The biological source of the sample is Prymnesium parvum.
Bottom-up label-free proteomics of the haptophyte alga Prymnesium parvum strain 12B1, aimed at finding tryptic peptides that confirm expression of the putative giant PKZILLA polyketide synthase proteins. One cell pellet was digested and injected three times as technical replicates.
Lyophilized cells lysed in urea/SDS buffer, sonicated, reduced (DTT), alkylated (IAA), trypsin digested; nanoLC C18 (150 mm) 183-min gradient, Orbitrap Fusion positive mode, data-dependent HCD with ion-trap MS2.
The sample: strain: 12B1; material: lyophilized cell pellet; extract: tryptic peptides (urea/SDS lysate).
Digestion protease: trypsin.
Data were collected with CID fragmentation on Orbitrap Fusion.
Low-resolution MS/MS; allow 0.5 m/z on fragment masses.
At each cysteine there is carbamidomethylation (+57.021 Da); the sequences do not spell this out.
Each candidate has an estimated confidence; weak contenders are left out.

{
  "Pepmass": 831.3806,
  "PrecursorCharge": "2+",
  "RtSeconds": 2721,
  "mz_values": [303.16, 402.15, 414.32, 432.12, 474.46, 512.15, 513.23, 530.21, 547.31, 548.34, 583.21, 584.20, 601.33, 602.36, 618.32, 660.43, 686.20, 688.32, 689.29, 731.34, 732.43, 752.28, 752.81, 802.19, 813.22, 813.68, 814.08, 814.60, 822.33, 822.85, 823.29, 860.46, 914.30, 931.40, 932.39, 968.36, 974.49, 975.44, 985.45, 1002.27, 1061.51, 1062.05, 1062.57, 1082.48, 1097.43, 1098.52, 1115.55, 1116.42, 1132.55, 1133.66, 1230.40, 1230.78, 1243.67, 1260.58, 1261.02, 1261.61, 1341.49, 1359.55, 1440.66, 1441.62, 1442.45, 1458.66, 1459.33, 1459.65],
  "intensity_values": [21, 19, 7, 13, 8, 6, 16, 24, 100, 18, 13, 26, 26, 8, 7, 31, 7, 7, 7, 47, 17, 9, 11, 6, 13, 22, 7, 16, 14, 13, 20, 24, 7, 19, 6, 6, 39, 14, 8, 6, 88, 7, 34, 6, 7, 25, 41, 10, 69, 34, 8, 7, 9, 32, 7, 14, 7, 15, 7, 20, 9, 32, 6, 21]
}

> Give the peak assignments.
y3 +VGK = 303.16; y4 +E = 432.12; y5 +D = 547.31; y6 +I = 660.43; y7 +A = 731.34; y8 +E = 860.46; y9 +N = 974.49; y10 +S = 1061.51; y11 +A = 1132.55; y12 +Q = 1260.58; y14^2+ +NE = 752.28; b4 = 402.15; b5 +Q = 530.21; b6 +A = 601.33; b7 +S = 688.32; b9 +NE = 931.40; b11 +AI = 1115.55; b12 +D = 1230.40; b13 +E = 1359.55; b14 +V = 1458.66; y4-18 = 414.32; y12-17 = 1243.67; b5-18 = 512.15; b5-17 = 513.23; b6-18 = 583.21; b6-17 = 584.20; b9-17 = 914.30; b10-17 = 985.45; b11-18 = 1097.43; b11-17 = 1098.52; b13-18 = 1341.49; b14-18 = 1440.66; b14-17 = 1441.62; prec-18^2+ = 822.33; y5 iso1 = 548.34; b6 iso1 = 602.36; y7 iso1 = 732.43; b9 iso1 = 932.39; y9 iso1 = 975.44; b11 iso1 = 1116.42; y11 iso1 = 1133.66; b14-17 iso1 = 1442.45

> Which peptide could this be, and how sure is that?
ASNEQASNEAIDEVGK, confident

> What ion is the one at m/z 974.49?
m/z 974.49 is identified as y9, representing the last 9 residues (NEAIDEVGK), charge 1+.

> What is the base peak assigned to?
The signal at m/z 547.31 corresponds to y5, namely the last 5 residues (DEVGK), charge 1+.

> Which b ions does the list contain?
b4, b5, b6, b7, b9, b11, b12, b13 and b14.